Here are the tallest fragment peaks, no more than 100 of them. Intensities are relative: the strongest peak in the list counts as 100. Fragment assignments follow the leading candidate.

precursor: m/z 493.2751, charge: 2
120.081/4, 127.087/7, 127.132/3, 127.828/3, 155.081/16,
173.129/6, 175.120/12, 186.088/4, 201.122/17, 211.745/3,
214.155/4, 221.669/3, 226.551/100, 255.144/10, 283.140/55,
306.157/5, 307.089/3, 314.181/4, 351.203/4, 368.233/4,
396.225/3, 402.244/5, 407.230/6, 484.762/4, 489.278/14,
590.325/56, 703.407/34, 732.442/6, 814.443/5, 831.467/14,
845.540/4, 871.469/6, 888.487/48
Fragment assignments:
175.12  y1
402.24  y4
489.28  y5
590.33  y6
703.41  y7
831.47  y8
888.49  y9
155.08  b2
283.14  b3
396.23  b4
314.18  y3-NH3
814.44  y8-NH3
407.23  y8-H2O^2
871.47  y9-NH3
127.09  a2
255.14  a3
484.76  parent-NH3^2
186.09  internal-GQ
Match: PGQITSAGVR (0.99)
Modifications: none | Theoretical neutral mass: 984.5352 Da | Precursor error: +0.4 ppm | Explained intensity: 64% | Bond coverage: 7 of 9 | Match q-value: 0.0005 | Precursor neutral mass: 984.536 Da | Termini: one end was not made by the enzyme

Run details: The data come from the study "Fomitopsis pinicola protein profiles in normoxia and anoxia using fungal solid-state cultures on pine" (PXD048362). Sample from Fomitopsis pinicola. The digesting enzyme was trypsin. The spectra were recorded on Orbitrap Exploris 480.